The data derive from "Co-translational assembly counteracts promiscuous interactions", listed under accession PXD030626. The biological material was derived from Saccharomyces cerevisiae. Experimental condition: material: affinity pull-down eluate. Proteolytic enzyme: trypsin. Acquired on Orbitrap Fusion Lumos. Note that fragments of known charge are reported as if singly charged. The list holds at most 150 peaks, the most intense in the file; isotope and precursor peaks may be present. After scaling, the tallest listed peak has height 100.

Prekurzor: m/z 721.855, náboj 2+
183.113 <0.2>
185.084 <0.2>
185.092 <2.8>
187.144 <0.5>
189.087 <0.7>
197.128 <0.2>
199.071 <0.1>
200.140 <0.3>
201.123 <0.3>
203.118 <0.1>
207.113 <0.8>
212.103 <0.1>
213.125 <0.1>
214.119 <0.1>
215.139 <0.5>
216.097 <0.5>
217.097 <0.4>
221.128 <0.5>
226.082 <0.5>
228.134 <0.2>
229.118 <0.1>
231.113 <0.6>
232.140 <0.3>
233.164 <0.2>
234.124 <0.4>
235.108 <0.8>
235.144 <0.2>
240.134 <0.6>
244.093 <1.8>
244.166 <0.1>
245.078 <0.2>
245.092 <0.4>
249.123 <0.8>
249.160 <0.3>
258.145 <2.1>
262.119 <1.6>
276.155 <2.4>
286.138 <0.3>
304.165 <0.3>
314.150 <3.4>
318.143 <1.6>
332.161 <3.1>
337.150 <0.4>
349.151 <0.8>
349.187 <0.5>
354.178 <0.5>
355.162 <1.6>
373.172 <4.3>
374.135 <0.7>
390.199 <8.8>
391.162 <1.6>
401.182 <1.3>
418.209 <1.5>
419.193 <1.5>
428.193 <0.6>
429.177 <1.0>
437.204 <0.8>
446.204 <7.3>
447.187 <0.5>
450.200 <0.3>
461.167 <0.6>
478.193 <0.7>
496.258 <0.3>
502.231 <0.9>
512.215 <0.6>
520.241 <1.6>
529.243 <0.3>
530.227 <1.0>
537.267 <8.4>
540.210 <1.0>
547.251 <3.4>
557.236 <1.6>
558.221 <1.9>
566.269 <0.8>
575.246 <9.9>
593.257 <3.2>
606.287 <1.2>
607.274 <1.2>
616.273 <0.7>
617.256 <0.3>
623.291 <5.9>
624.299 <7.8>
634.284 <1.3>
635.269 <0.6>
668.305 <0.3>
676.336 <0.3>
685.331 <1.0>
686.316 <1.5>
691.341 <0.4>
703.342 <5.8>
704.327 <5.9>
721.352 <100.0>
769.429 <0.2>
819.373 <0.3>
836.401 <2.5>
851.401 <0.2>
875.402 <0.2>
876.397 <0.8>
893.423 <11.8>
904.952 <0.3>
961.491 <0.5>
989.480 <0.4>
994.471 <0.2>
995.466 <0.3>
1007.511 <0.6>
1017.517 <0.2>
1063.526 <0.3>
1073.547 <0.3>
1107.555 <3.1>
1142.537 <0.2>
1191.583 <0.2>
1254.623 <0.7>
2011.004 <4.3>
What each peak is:
232.140,y2 +GR
566.269,y5 +GYN
623.291,y6 +G
836.401,y8 +NV
893.423,y9 +G
1107.555,y11 +TL
1254.623,y12 +F
189.087,b2 +ST
437.204,b4 +FT
819.373,y8-NH3
876.397,y9-NH3
989.480,y10-NH3
318.143,b3-H2O
419.193,b4-H2O
703.342,b7-H2O
704.327,b7-NH3
214.119,VGG internal
Candidate: STFTLGNVGGYNGR, high, 99%
Modifications: none | Chemical formula: C62H95N19O21 | Bond coverage: 8 of 13 | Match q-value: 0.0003 | Protein match: Urea amidolyase (DUR1,2, P32528) | Species: Saccharomyces cerevisiae | Neutral mass: 1441.695 Da | Peptide ends: one end was not made by the enzyme | Stretches of unproven order: S1-T2, N7-V8, G10-N12, G13-R14